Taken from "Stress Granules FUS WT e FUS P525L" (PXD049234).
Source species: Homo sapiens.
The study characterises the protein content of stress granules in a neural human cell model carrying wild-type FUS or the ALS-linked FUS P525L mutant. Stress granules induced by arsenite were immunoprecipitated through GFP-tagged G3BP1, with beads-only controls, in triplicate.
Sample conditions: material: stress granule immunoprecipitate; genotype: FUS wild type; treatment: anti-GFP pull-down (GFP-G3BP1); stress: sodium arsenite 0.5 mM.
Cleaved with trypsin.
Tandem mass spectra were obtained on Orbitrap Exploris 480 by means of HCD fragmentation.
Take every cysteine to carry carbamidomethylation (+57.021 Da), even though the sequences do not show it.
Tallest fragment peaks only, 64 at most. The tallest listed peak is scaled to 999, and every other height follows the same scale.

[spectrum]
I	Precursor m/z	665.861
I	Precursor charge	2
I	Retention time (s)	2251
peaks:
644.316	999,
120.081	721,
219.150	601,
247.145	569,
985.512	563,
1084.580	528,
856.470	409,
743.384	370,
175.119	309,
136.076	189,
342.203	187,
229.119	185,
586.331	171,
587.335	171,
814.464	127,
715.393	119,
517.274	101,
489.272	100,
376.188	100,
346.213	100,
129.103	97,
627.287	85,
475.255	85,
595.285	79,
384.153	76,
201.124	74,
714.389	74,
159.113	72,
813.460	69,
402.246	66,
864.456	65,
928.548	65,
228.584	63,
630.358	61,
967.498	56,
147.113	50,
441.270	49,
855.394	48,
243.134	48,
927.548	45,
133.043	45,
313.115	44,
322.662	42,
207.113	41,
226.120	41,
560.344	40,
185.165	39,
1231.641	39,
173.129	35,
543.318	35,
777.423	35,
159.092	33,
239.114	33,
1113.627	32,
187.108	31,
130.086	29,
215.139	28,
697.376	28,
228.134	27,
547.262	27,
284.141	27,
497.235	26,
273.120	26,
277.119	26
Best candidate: VFVELVPWADR
Match confidence: firm, 99%
Alternative assignments: none close
PTMs: none
Share of listed intensity explained: 73%
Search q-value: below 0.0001
Protein match: Interleukin-1 receptor-associated kinase 1-binding protein 1 (IRAK1BP1, Q5VVH5)
Protein positions: 11-21
Neutral mass: 1329.707 Da
Annotated peaks: 644.316 is y5 | 120.081 is imm. F | 219.150 is a2 | 247.145 is b2 | 985.512 is y8 | 1084.580 is y9 | 856.470 is y7 | 743.384 is y6 | 175.119 is y1 | 342.203 is int VEL | 229.119 is int VE | 489.272 is int FVEL | 376.188 is int FVE | 346.213 is b3 | 627.287 is y5-NH3 | 475.255 is b4 | 201.124 is int VE-CO | 967.498 is y8-H2O | 441.270 is int VELV | 243.134 is int EL | 322.662 is y5++ | 1231.641 is y10 | 159.092 is imm. W | 215.139 is int EL-CO | 547.262 is y4 | 284.141 is int PW | 273.120 is y2-NH3